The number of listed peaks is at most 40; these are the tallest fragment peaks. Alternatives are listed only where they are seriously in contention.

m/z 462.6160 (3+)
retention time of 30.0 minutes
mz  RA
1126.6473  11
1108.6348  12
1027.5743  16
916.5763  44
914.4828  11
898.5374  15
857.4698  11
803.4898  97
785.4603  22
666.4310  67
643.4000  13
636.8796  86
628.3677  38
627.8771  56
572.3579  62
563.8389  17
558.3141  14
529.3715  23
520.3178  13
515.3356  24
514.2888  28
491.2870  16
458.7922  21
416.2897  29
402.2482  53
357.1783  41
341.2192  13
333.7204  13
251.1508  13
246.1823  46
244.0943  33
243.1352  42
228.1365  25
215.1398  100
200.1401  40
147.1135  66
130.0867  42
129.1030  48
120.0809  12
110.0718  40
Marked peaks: y1 +K (147.1135), y2 +V (246.1823), y4 +GI (416.2897), y5 +I (529.3715), y6 +H (666.4310), y6(2+) (333.7204), y7 +H (803.4898), y7(2+) (402.2482), y8 +I (916.5763), y8(2+) (458.7922), y9(2+) +L (515.3356), y10(2+) +N (572.3579), y11(2+) +E (636.8796), b2 +IE (243.1352), b3 +N (357.1783), b7 (857.4698), b9 +IG (1027.5743), b9(2+) (514.2888), y1-H2O (129.1030), y1-NH3 (130.0867), y10-NH3(2+) (563.8389), y11-H2O(2+) (627.8771), y11-NH3(2+) (628.3677), a2 (215.1398), internal-NL-CO (200.1401), internal-NL (228.1365), internal-EN (244.0943), internal-IH (251.1508), internal-NLI (341.2192), immonium H (110.0718)
Candidates: {"IENLIHHIGIVK": "secure"}
Modifications: none | Elemental formula: C64H108N18O16 | Error: +5.1 ppm | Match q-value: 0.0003 | Precursor neutral mass: 1384.826 Da | Residues whose order the peaks leave open: none

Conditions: The sample was sourced from Desulfofundulus sp. TPOSR. Recorded for this sample: strain: TPOSR (DSM 110707); genome: GCF_011393055.1; material: cells; treatment: lactate (20 mM) as electron donor; time: mid-exponential phase. Proteins were proteolysed with trypsin. The mass spectrometer used was Orbitrap Exploris 480, with HCD as the fragmentation method.